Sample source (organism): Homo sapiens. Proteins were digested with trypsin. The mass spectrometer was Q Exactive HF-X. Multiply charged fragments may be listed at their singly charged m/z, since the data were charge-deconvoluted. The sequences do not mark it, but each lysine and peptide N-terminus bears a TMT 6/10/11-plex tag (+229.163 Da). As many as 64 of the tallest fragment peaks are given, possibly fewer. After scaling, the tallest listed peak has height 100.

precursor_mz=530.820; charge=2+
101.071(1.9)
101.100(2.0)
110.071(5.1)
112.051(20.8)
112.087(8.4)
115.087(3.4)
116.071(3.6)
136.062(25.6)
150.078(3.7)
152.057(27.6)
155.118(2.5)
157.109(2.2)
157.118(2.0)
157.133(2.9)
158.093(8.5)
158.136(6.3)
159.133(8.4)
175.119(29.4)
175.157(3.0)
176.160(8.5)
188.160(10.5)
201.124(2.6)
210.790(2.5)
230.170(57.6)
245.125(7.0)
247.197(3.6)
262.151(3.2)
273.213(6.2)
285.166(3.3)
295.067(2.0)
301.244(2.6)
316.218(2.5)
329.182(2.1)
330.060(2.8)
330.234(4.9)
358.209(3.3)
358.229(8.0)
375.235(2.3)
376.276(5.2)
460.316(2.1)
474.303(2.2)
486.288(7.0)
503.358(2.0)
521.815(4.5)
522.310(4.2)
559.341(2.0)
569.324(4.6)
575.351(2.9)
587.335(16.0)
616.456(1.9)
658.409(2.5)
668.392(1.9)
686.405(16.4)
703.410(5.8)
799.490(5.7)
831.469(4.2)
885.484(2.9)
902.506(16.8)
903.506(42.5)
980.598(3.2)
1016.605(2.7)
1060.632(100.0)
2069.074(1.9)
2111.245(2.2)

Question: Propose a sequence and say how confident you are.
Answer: QQTVLSR (0.99)

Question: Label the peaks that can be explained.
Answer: prec at 1060.632; intact tag at 230.170; y1 at 175.119; b4 at 686.405; b3 at 587.335; y1-NH3 at 158.093; imm R-NH3 at 112.087; b1 at 358.229; b2 at 486.288; y2-NH3 at 245.125; y6 at 703.410; b5 at 799.490; a1 at 330.234; b3-H2O at 569.324; prec-H2O(2+) at 521.815; prec-NH3(2+) at 522.310; y3-NH3 at 358.209; y2 at 262.151; y5 at 575.351; a4 at 658.409; y3 at 375.235; y1-H2O at 157.109; y4 at 474.303; QTV internal at 329.182; a3 at 559.341; b4-H2O at 668.392; imm Q at 101.071

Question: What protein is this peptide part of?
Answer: Microtubule-associated tumor suppressor 1 (MTUS1, Q9ULD2), residues 549 to 555.

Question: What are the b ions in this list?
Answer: b1, b2, b3, b4 and b5.